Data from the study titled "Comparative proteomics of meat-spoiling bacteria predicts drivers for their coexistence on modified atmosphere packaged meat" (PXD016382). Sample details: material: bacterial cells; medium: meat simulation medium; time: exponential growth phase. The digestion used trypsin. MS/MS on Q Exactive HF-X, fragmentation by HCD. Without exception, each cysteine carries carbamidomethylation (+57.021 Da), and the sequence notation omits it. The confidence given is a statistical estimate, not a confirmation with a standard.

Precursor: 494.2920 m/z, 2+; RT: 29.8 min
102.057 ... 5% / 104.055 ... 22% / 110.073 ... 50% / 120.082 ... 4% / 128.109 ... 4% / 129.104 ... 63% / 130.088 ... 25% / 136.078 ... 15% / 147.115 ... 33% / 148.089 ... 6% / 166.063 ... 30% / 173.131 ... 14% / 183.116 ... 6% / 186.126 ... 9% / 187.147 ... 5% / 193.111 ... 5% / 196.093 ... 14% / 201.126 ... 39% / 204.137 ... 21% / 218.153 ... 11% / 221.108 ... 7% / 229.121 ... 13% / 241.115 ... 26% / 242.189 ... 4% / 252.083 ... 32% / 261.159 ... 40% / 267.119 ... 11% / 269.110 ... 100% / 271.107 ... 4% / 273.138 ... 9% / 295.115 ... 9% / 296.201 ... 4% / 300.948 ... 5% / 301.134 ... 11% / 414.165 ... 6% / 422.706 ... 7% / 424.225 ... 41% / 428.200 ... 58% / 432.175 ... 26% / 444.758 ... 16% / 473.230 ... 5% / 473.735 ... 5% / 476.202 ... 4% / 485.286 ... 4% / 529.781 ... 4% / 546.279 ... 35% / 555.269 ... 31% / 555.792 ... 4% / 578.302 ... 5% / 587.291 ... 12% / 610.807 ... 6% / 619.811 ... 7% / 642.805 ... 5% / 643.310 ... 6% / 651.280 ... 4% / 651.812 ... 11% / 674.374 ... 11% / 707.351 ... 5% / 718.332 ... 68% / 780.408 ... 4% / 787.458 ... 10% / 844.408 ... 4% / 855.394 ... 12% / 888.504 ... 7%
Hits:
1. VTLKPNMGK 99%
Calculated monoisotopic mass: 986.5583 Da
Error: +11.3 ppm
Explained intensity: 30%
Bonds covered: 6 of 8
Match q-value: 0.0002
Measured neutral mass: 986.569 Da
Assignments:
ion	m/z
y1	147.115
y2	204.137
y5	546.279
y6	674.374
y7	787.458
y8	888.504
y8 2+	444.758
b2	201.126
y1-H2O	129.104
y1-NH3	130.088
y2-H2O	186.126
b2-H2O	183.116
b3-H2O	296.201
a2	173.131
precursor-H2O 2+	485.286
imm M	104.055
Further peaks fit a co-eluting peptide: MHYMYGGK (2+, m/z 493.72): y3 261.159, b2 269.110, y4 424.225, b3 432.175, y5 555.269, y6 718.332, y7 855.394